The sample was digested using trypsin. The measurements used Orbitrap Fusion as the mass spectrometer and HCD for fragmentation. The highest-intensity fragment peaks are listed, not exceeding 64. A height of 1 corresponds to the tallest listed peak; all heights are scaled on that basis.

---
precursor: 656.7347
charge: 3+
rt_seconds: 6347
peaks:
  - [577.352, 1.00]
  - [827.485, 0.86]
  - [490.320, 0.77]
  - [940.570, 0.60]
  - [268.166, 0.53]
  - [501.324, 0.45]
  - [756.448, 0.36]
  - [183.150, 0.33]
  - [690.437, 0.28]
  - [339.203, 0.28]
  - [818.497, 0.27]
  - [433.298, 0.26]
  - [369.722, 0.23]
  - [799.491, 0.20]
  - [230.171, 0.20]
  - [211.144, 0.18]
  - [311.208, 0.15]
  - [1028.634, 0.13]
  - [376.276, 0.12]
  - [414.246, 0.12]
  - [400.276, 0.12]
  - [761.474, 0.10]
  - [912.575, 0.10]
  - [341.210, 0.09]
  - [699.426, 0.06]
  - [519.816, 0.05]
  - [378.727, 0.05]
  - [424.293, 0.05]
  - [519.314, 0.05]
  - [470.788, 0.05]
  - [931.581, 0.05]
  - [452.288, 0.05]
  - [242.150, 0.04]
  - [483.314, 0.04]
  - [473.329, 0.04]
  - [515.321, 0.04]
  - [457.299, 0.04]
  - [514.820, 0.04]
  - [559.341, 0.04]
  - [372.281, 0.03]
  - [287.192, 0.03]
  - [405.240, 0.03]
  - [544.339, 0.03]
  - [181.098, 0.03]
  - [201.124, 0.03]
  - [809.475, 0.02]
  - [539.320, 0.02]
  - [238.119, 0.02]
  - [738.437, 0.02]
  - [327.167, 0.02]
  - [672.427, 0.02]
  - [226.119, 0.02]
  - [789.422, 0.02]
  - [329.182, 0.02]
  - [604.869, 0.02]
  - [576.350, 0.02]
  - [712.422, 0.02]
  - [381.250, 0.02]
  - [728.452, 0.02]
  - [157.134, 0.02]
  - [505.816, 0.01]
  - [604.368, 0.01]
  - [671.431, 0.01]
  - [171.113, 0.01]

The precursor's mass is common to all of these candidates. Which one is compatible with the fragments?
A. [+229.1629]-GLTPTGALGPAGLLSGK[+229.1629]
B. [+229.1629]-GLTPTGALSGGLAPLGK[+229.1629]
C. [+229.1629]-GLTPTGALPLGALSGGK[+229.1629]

Option C.

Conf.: 0.99
Peak identities: y4 at 577.352; b7 at 827.485; y3 at 490.320; b8 at 940.570; PLG internal at 268.166; b3 at 501.324; b6 at 756.448; LP-28 internal at 183.150; y5 at 690.437; GALP internal at 339.203; y7 at 818.497; y2 at 433.298; a7 at 799.491; cleaved tag at 230.171; LP internal at 211.144; y9 at 1028.634; y1 at 376.276; b2 at 400.276; y6 at 761.474; a8 at 912.575; b5 at 699.426; y8 at 931.581; PLGAL internal at 452.288; GAL internal at 242.150; b3-18 at 483.314; a3 at 473.329; y9^2+ 13C at 515.321; y9^2+ at 514.820; y4-18 at 559.341; a2 at 372.281; b1 at 287.192; LS internal at 201.124; b7-18 at 809.475; PLGALS internal at 539.320; b6-18 at 738.437; PTGA internal at 327.167; y5-18 at 672.427; GALS internal at 329.182; LPLG internal at 381.250; a6 at 728.452; y9-18^2+ at 505.816; a5 at 671.431; LG internal at 171.113